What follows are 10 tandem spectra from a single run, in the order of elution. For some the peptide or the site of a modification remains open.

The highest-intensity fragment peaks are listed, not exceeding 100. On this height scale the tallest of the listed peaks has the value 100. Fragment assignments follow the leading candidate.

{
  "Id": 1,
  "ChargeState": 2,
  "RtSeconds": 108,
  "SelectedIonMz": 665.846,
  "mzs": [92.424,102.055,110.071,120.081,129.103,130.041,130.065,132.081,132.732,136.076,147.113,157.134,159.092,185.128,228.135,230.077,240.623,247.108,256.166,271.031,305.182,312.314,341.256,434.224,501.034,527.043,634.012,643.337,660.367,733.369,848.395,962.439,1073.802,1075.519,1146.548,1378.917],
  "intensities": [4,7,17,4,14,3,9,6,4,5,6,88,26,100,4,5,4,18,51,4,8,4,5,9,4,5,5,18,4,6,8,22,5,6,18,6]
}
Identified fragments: 147.113 y1; 305.182 y3; 434.224 y4; 733.369 y7; 848.395 y8; 962.439 y9; 1075.519 y10; 1146.548 y11; 185.128 b2; 256.166 b3; 129.103 y1-H2O; 157.134 a2; 228.135 int LN; 230.077 int NN[Deamidated]; 102.055 E immonium
Assignment: ALALNN[Deamidated]GEIEASK, almost certain
Bond coverage: 8 of 12
Species: Helicobacter pylori

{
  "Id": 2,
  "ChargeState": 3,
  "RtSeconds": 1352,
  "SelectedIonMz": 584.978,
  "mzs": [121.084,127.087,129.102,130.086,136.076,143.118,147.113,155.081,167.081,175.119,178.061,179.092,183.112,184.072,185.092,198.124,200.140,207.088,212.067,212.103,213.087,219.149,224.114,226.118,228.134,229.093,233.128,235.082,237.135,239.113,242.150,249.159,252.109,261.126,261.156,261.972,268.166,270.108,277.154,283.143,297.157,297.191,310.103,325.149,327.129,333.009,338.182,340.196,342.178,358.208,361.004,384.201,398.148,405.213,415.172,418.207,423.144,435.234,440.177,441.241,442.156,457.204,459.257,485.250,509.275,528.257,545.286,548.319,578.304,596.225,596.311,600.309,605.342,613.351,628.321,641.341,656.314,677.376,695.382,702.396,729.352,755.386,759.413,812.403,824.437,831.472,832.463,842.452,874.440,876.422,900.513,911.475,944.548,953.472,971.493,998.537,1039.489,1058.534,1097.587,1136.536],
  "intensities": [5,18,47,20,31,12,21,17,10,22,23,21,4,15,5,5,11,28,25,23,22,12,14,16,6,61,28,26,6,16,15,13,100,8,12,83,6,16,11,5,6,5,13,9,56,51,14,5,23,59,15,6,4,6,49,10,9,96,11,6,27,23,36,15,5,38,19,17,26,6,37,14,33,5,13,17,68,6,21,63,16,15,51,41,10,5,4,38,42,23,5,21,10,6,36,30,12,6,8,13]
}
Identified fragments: 147.113 y1; 261.156 y2; 358.208 y3; 459.257 y4; 596.311 y5; 695.382 y6; 842.452 y7; 998.537 y9; 252.109 b2; 415.172 b3; 528.257 b4; 656.314 b5; 755.386 b6; 812.403 b7; 911.475 b8; 1058.534 b9; 129.102 y1-H2O; 130.086 y1-NH3; 340.196 y3-H2O; 441.241 y4-H2O; 578.304 y5-H2O; 677.376 y6-H2O; 824.437 y7-H2O; 224.114 a2; 628.321 a5; 338.182 int VHT; 384.201 int FVH; 405.213 int YLQ; 435.234 int VHTP; 485.250 int FVHT; 136.076 Y immonium
Assignment: [Carbamidomethyl]-GHYLQVGVFVHTPNK, about even; or GH[Carbamidomethyl]YLQVGVFVHTPNK, less likely

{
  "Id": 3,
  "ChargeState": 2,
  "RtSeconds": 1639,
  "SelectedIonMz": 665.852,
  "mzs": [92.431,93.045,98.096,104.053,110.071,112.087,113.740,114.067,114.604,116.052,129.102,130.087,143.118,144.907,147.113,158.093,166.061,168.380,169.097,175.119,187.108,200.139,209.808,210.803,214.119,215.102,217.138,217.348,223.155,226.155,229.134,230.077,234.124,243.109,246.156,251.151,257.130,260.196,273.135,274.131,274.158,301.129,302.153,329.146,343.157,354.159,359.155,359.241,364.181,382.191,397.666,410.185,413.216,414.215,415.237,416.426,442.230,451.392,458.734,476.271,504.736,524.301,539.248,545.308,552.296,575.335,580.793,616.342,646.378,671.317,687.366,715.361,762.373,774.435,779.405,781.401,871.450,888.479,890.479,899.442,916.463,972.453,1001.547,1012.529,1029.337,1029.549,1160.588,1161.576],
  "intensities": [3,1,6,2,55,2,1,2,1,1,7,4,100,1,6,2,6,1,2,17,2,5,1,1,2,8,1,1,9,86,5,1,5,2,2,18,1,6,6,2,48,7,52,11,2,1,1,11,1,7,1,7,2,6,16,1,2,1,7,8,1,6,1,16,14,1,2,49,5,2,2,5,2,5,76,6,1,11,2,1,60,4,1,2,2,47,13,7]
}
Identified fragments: 175.119 y1; 246.156 y2; 359.241 y3; 545.308 y5; 616.342 y6; 779.405 y7; 916.463 y8; 458.734 y8^2; 1029.549 y9; 1160.588 y10; 580.793 y10^2; 302.153 b2; 415.237 b3; 552.296 b4; 715.361 b5; 972.453 b8; 158.093 y1-NH3; 762.373 y7-NH3; 899.442 y8-NH3; 1012.529 y9-NH3; 143.118 a1; 274.158 a2; 524.301 a4; 687.366 a5; 223.155 int LH-CO; 251.151 int LH; 273.135 int HY-CO; 301.129 int HY; 382.191 int MLH; 414.215 int LHY; 104.053 M immonium; 110.071 H immonium; 112.087 R-NH3 immonium
Assignment: [Carbamidomethyl]-LMLHYAGELAR, highly likely
Bond coverage: 9 of 10
Species: Helicobacter pylori

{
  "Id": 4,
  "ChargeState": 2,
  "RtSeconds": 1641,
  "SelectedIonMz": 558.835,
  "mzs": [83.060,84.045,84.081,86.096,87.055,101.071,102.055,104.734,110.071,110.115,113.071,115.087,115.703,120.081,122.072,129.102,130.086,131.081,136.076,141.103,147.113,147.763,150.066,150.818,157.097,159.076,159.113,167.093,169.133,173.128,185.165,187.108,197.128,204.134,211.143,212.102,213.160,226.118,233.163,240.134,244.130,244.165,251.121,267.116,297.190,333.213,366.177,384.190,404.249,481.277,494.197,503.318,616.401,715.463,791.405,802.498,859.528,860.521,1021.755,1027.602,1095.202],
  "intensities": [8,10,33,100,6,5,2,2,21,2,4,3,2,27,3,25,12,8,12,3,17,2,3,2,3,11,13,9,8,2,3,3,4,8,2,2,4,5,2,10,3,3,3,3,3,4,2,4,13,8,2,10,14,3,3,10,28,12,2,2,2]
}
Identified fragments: 147.113 y1; 333.213 y3; 404.249 y4; 503.318 y5; 616.401 y6; 715.463 y7; 802.498 y8; 859.528 y9; 159.076 b2; 129.102 y1-H2O; 130.086 y1-NH3; 1027.602 y11-H2O; 240.134 b3-H2O; 384.190 b5-H2O; 131.081 a2; 157.097 int VG; 159.113 int SV-CO; 185.165 int VI-CO; 187.108 int SV; 213.160 int VI; 226.118 int SVG-H2O; 244.130 int SVG; 84.081 K-NH3 immonium; 86.096 L/I immonium
Assignment: ASVGSVIVASVK, almost certain
Bond coverage: 9 of 11
Species: Helicobacter pylori

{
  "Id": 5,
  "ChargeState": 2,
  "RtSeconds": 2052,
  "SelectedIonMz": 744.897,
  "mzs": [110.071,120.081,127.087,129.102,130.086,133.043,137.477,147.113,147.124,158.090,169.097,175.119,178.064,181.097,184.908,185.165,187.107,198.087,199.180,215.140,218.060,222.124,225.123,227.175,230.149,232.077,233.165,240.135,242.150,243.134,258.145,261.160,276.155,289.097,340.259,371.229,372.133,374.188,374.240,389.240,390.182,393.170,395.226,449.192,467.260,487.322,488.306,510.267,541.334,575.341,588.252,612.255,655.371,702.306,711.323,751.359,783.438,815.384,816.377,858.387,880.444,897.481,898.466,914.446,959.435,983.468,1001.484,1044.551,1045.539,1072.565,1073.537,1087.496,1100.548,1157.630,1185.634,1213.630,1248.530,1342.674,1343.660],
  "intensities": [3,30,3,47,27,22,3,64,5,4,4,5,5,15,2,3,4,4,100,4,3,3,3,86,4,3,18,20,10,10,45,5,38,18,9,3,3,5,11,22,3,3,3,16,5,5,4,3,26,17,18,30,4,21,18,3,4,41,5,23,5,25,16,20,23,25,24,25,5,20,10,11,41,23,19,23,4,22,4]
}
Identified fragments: 147.113 y1; 276.155 y2; 389.240 y3; 488.306 y4; 575.341 y5; 588.252 b4; 702.306 b5; 815.384 b6; 914.446 b7; 1001.484 b8; 1100.548 b9; 1213.630 b10; 1342.674 b11; 129.102 y1-H2O; 130.086 y1-NH3; 258.145 y2-H2O; 371.229 y3-H2O; 983.468 b8-H2O; 1185.634 a10
Assignment: [Carbamidomethyl]-RMQDNLVSVIEK, less likely; or RM[Carbamidomethyl]QDNLVSVIEK, less likely; or RMQD[Carbamidomethyl]NLVSVIEK, less likely

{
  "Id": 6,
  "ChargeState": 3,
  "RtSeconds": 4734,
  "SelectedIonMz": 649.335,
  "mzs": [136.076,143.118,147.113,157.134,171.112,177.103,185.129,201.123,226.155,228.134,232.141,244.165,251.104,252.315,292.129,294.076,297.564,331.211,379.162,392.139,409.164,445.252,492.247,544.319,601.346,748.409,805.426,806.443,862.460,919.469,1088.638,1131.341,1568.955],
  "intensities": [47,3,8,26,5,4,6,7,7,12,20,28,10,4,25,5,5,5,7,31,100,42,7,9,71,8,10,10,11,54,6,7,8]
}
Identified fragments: 232.141 y2; 331.211 y3; 445.252 y4; 544.319 y5; 601.346 y6; 748.409 y7; 805.426 y8; 862.460 y9; 919.469 y10; 201.123 b2; 492.247 b4; 251.104 int SY; 292.129 int YQ; 379.162 int SYQ; 136.076 Y immonium
Assignment: ISYQYIQQGGGFGVNVGR with an M+3 precursor, almost certain
Bond coverage: 11 of 17
Species: Helicobacter pylori

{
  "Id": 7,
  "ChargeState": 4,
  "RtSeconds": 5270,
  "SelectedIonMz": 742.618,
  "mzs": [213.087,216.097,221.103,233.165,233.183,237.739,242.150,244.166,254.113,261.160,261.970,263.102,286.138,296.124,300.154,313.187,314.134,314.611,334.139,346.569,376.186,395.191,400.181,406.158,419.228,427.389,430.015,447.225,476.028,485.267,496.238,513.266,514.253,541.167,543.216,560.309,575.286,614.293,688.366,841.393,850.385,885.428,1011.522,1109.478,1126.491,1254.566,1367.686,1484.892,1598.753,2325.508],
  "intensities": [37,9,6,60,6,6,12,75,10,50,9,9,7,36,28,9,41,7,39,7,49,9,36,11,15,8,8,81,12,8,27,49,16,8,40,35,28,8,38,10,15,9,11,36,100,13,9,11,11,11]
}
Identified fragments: 406.158 y4; 543.216 y5; 841.393 y8; 1126.491 y11; 1367.686 y13; 261.160 b2; 376.186 b3; 447.225 b4; 560.309 b5; 688.366 b6; 263.102 y5-H2O^2; 1109.478 y11-NH3; 233.165 a2; 419.228 a4; 213.087 int PD; 216.097 int SQ; 242.150 int IQ; 286.138 int TPS; 296.124 int PDT-H2O; 300.154 int DAI; 313.187 int AIQ; 314.134 int PDT; 334.139 int FDA; 400.181 int PSSQ; 513.266 int PSSQI; 514.253 int PDTVT
Assignment: IFDAIQPDTVTPSSQIKPGMGQLHEGSN, highly likely
Bond coverage: 10 of 27

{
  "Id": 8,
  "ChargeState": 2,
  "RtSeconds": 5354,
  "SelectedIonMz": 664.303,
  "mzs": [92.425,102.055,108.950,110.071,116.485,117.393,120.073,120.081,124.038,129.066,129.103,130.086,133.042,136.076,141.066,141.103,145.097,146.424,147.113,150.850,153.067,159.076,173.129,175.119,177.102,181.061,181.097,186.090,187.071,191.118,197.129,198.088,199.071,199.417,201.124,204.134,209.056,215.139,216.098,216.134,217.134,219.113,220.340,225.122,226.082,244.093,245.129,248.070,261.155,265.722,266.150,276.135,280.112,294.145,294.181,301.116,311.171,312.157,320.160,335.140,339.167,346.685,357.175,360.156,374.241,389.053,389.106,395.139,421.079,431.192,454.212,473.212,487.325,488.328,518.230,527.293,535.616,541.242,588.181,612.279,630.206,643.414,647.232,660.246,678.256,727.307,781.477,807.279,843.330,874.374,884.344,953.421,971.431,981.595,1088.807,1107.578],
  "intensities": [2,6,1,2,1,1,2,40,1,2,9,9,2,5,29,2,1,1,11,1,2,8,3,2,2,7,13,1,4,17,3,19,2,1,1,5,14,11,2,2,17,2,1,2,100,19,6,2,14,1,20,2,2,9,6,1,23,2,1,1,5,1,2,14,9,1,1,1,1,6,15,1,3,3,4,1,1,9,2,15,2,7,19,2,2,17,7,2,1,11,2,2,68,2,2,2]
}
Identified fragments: 147.113 y1; 294.181 y2; 454.212 y3; 541.242 y4; 612.279 y5; 727.307 y6; 874.374 y7; 971.431 y8; 187.071 b1; 244.093 b2; 357.175 b3; 129.103 y1-H2O; 130.086 y1-NH3; 953.421 y8-H2O; 226.082 b2-H2O; 339.167 b3-H2O; 159.076 a1; 216.098 a2; 217.134 int PF-CO; 245.129 int PF; 248.070 int SC[Carbamidomethyl]; 360.156 int PFD; 395.139 int SC[Carbamidomethyl]F; 431.192 int PFDA; 678.256 int PFDASC[Carbamidomethyl]; 102.055 E immonium; 120.081 F immonium; 133.042 C(cam) immonium
Assignment: [Carbamidomethyl]-EGIPFDASC[Carbamidomethyl]FK, about even; or E[Carbamidomethyl]GIPFDASC[Carbamidomethyl]FK, less likely
Species: Helicobacter pylori

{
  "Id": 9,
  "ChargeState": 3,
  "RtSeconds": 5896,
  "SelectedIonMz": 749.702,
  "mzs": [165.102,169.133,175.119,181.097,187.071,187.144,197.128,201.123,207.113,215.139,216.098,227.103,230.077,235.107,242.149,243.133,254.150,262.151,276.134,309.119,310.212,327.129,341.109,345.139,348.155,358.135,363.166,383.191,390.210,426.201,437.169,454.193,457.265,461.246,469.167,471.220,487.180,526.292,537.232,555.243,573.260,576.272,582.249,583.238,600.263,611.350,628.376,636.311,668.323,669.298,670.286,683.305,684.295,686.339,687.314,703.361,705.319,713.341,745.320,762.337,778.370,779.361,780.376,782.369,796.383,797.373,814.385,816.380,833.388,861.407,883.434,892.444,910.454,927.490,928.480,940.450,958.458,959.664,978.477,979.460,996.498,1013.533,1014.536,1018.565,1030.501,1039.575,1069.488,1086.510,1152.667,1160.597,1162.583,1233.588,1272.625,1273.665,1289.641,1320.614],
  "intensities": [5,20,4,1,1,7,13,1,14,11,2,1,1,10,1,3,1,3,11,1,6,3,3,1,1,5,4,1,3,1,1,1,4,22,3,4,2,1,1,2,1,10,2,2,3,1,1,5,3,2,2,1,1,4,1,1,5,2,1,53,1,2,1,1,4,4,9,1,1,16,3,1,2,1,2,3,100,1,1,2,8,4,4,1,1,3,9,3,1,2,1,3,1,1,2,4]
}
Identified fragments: 175.119 y1; 262.151 y2; 390.210 y3; 461.246 y4; 576.272 y5; 705.319 y6; 762.337 y7; 861.407 y8; 958.458 y9; 1086.510 y10; 1233.588 y11; 1320.614 y12; 215.139 b2; 457.265 b4; 686.339 b6; 814.385 b7; 927.490 b8; 1289.641 b11; 687.314 y6-H2O; 745.320 y7-NH3; 940.450 y9-H2O; 471.220 y9-NH3^2; 1069.488 y10-NH3; 197.128 b2-H2O; 310.212 b3-H2O; 668.323 b6-H2O; 796.383 b7-H2O; 797.373 b7-NH3; 910.454 b8-NH3; 996.498 b9-H2O; 1272.625 b11-NH3; 187.144 a2; 187.071 int GE; 201.123 int LS; 207.113 int SF-CO; 216.098 int QS; 230.077 int N[Deamidated]N; 235.107 int SF; 242.149 int QL; 243.133 int LE; 254.150 int PVG; 276.134 int FQ; 358.135 int N[Deamidated]NQ; 363.166 int SFQ; 383.191 int PVGE; 487.180 int EN[Deamidated]NQ
Assignment: ITLEN[Deamidated]NQLSFQPVGEDAQSR, about even; or ITLENN[Deamidated]QLSFQPVGEDAQSR, about even
Species: Helicobacter pylori

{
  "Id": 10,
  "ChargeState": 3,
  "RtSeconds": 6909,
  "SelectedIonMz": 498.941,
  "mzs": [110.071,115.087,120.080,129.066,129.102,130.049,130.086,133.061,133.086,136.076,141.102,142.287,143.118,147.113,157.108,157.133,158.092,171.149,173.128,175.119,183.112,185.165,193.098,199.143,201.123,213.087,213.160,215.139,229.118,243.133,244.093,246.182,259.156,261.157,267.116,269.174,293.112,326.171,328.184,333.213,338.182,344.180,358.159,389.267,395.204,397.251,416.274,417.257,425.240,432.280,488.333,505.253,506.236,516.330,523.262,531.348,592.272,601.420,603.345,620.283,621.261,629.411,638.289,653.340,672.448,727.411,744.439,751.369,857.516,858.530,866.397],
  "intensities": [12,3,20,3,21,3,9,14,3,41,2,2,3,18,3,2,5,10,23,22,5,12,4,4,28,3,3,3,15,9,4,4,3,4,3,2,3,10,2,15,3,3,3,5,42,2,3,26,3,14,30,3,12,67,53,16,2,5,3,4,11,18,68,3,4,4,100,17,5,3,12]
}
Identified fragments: 175.119 y1; 338.182 y2; 395.204 y3; 523.262 y4; 638.289 y5; 751.369 y6; 866.397 y7; 417.257 b3; 516.330 b4; 629.411 b5; 744.439 b6; 857.516 b7; 157.108 y1-H2O; 158.092 y1-NH3; 505.253 y4-H2O; 506.236 y4-NH3; 621.261 y5-NH3; 727.411 b6-NH3; 389.267 a3; 488.333 a4; 601.420 a5; 185.165 int LV-CO; 201.123 int LD-CO; 213.160 int LV; 229.118 int LD; 244.093 int N[Deamidated]Q; 261.157 int FL; 328.184 int VLD; 120.080 F immonium; 136.076 Y immonium
Assignment: RFLVLDLN[Deamidated]QGYR, almost certain
Bond coverage: 9 of 11

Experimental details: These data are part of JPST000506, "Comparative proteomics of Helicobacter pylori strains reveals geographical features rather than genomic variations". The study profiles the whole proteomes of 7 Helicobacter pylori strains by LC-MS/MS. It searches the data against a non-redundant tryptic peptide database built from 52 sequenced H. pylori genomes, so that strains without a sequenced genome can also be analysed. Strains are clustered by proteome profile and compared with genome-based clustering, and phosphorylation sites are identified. Conditions of this sample: organism: Helicobacter pylori. enzyme=trypsin.